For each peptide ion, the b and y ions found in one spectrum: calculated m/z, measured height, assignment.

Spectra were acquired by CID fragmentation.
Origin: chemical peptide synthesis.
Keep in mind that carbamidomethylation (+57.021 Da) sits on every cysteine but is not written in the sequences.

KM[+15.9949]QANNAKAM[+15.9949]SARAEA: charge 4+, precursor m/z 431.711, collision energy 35
202.60  1 [b3²⁺]
219.10  1 [y2]
238.12  9 [b4²⁺]
259.14  1 [y5²⁺]
276.14  3 [b2]
290.13  1 [y3]
295.14  39 [b5²⁺]
302.66  2 [y6²⁺]
341.17  1 [y10³⁺]
352.16  27 [b6²⁺]
374.18  10 [b10³⁺]
376.17  1 [y7²⁺]
379.19  30 [y11³⁺]
387.68  23 [b7²⁺]
403.19  3 [b11³⁺]
404.20  13 [b3]
411.69  37 [y8²⁺]
417.20  16 [y12³⁺]
440.88  1 [y13³⁺]
446.24  17 [y4]
451.73  1 [b8²⁺]
475.74  55 [y9²⁺]
478.90  5 [b13³⁺]
483.57  4 [y14³⁺]
487.25  2 [b9²⁺]
502.58  19 [b14³⁺]
511.26  60 [y10²⁺]
517.27  3 [y5]
532.58  1 [y15³⁺]
545.60  100 [b15³⁺]
560.77  3 [b10²⁺]
568.28  94 [y11²⁺]
589.28  8 [b5]
604.28  15 [b11²⁺]
604.30  15 [y6]
625.30  17 [y12²⁺]
660.82  1 [y13²⁺]
703.32  2 [b6]
751.34  1 [y7]
774.36  1 [b7]
822.38  1 [y8]

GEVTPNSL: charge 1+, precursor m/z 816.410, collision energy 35
286.14  1 [b3]
333.18  1 [y3]
387.19  3 [b4]
430.23  100 [y4]
484.24  1 [b5]
531.28  27 [y5]
598.28  4 [b6]
630.35  8 [y6]
685.32  17 [b7]
759.39  1 [y7]

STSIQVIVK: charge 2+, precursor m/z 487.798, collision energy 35
147.11  4 [y1]
189.09  25 [b2]
246.18  11 [y2]
276.12  2 [b3]
350.24  1 [y6²⁺]
359.27  8 [y3]
389.20  5 [b4]
393.76  14 [y7²⁺]
444.28  3 [y8²⁺]
458.33  10 [y4]
517.26  5 [b5]
586.39  24 [y5]
616.33  4 [b6]
699.48  13 [y6]
729.41  8 [b7]
786.51  100 [y7]
828.48  13 [b8]
887.56  1 [y8]

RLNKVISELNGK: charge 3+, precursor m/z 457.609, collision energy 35
147.11  5 [y1]
204.13  4 [y2]
216.13  1 [y4²⁺]
256.67  3 [b4²⁺]
270.19  3 [b2]
306.20  63 [b5²⁺]
318.18  6 [y3]
324.17  2 [y6²⁺]
362.75  38 [b6²⁺]
380.71  13 [y7²⁺]
384.24  11 [b3]
406.26  3 [b7²⁺]
430.25  7 [y8²⁺]
431.26  18 [y4]
470.78  5 [b8²⁺]
494.30  1 [y9²⁺]
512.33  68 [b4]
527.32  3 [b9²⁺]
551.32  2 [y10²⁺]
560.30  18 [y5]
584.35  9 [b10²⁺]
607.86  3 [y11²⁺]
611.40  27 [b5]
612.86  17 [b11²⁺]
647.34  100 [y6]
724.48  2 [b6]
760.42  70 [y7]
811.51  1 [b7]
859.49  4 [y8]
940.56  1 [b8]
1053.64  1 [b9]

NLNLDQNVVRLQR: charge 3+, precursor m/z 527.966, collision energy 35
228.13  9 [b2]
286.68  1 [y4²⁺]
303.18  1 [y2]
336.22  1 [y5²⁺]
342.18  2 [b3]
385.75  1 [y6²⁺]
416.26  1 [y3]
442.77  1 [y7²⁺]
455.26  3 [b4]
506.80  4 [y8²⁺]
564.32  15 [y9²⁺]
570.29  1 [b5]
583.82  1 [b10²⁺]
620.86  16 [y10²⁺]
677.88  100 [y11²⁺]
698.35  1 [b6]
704.39  1 [b12²⁺]
734.42  1 [y12²⁺]
812.39  1 [b7]
884.54  1 [y7]
911.46  1 [b8]
1010.53  1 [b9]

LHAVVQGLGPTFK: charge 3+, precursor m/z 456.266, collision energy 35
147.11  1 [y1]
198.12  1 [y3²⁺]
211.13  1 [b4²⁺]
246.64  9 [y4²⁺]
251.15  1 [b2]
260.67  4 [b5²⁺]
275.16  8 [y5²⁺]
294.18  1 [y2]
322.19  1 [b3]
324.70  42 [b6²⁺]
331.70  12 [y6²⁺]
353.21  15 [b7²⁺]
360.21  26 [y7²⁺]
409.75  52 [b8²⁺]
421.26  8 [b4]
424.24  16 [y8²⁺]
438.26  57 [b9²⁺]
473.77  1 [y9²⁺]
486.78  1 [b10²⁺]
492.28  27 [y4]
520.32  21 [b5]
523.31  1 [y10²⁺]
537.31  4 [b11²⁺]
549.30  100 [y5]
558.82  2 [y11²⁺]
610.84  4 [b12²⁺]
648.38  10 [b6]
662.39  7 [y6]
705.40  19 [b7]
719.41  48 [y7]
818.49  2 [b8]
847.47  1 [y8]
875.51  1 [b9]
1045.60  1 [y10]